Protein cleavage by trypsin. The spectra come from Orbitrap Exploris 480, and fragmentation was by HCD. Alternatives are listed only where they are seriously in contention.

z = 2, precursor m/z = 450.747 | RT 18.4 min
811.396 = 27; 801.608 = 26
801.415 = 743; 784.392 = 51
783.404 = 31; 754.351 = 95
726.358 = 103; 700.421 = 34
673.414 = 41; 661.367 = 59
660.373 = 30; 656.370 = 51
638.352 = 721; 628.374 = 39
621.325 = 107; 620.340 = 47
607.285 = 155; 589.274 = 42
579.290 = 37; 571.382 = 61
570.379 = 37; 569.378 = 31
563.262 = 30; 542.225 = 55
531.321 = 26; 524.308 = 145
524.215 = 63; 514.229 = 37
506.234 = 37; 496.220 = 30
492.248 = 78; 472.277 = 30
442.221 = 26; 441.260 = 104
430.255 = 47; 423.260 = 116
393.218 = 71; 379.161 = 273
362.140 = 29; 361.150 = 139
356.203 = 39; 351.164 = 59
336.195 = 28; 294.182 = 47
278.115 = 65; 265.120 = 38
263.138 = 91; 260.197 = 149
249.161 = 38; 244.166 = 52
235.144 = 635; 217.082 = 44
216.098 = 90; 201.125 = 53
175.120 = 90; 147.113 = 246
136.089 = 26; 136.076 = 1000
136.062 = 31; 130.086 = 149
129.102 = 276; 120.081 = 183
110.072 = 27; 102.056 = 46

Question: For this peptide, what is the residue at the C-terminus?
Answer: K, lysine.

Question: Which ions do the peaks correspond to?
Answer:
y1-18: 129.102
y1-17: 130.086
Imm-Y: 136.076
y1: 147.113
NT internal: 216.098
a2: 235.144
y2: 260.197
b2: 263.138
TY internal: 265.120
YN internal: 278.115
YNT-18 internal: 361.150
YNT internal: 379.161
y3: 423.260
NTYI internal: 492.248
y4: 524.308
YNTY internal: 542.225
y5-18: 620.340
y5-17: 621.325
y5: 638.352
y6-18: 783.404
y6-17: 784.392
y6: 801.415

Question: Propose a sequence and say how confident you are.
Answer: VYNTYIK (99%)

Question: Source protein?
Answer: Peptidase M16 domain protein (Celly_2535, F0RIK8, Cellulophaga lytica), residues 435 to 441.

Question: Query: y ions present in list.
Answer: y1, y2, y3, y4, y5 and y6.

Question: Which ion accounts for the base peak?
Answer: m/z 136.076 is identified as Imm-Y, representing the immonium ion of tyrosine.